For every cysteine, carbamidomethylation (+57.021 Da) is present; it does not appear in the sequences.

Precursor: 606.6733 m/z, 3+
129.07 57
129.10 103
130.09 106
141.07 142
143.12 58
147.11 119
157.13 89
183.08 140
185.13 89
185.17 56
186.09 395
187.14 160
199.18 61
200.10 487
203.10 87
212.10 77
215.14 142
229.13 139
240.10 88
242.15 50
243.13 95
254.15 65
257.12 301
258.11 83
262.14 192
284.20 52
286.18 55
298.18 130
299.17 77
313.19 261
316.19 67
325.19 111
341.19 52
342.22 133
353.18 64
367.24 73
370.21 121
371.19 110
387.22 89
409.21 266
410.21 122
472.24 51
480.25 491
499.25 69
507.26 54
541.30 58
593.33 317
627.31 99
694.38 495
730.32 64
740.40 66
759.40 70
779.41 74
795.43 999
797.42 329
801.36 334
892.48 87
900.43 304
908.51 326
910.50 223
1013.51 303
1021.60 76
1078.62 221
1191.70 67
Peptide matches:
1. GGAALEQLGLITTIAFDK [0.99]
Mods: none | Elemental formula: C82H136N20O26 | Matched intensity: 79% | Backbone bonds with an ion: 15 of 17 | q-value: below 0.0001 | Protein: P-type Zn(2+) transporter (GPY51_18975, A0A6L9JVT8) | Residues: 443-460 | Species: Photorhabdus laumondii | Order not fixed by the main ion series: G1-A3
Marked peaks: 129.07: int GA | 129.10: y1-H2O | 130.09: y1-NH3 | 147.11: y1 | 157.13: int AL-CO | 185.13: int AL | 186.09: b3 | 187.14: int IT-CO | 200.10: int GAA | 203.10: int TT | 215.14: int IT | 229.13: a4 | 240.10: int EQ-H2O | 242.15: int QL | 243.13: int LE | 257.12: b4 | 258.11: int EQ | 262.14: y2 | 284.20: int LGL | 286.18: int TIA | 298.18: int ITT-H2O | 299.17: int QLG | 313.19: int GAAL | 316.19: int ITT | 342.22: a5 | 353.18: int LEQ-H2O | 370.21: b5 | 371.19: int LEQ | 387.22: int TTIA | 409.21: y3 | 410.21: y3+i | 480.25: y4 | 499.25: b6 | 593.33: y5 | 627.31: b7 | 694.38: y6 | 740.40: b8 | 779.41: b9-H2O | 795.43: y7 | 797.42: b9 | 908.51: y8 | 910.50: b10 | 1021.60: y9 | 1078.62: y10 | 1191.70: y11

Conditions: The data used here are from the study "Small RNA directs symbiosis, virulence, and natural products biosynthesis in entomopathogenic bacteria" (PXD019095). Sample from Photorhabdus laumondii. The proteins underwent trypsin digestion. The instrument in this experiment was Q Exactive.